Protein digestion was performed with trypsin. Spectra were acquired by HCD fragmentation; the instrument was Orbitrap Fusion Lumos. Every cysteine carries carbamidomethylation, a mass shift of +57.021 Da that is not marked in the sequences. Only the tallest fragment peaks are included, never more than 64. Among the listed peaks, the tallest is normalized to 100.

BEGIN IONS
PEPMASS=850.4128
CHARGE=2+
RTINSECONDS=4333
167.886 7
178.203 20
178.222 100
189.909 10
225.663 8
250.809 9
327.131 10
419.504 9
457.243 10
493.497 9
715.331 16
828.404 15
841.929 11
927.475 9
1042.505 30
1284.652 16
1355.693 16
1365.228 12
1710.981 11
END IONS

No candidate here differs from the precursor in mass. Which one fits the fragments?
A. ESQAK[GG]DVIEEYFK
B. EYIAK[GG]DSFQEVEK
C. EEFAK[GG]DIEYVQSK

Option: A; peptide: ESQAK[GG]DVIEEYFK.

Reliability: 0.99
Fragment matches: 327.131 [b3-18]; 457.243 [y3]; 715.331 [y5]; 828.404 [y6]; 927.475 [y7]; 1042.505 [y8]; 1284.652 [y9]; 1355.693 [y10]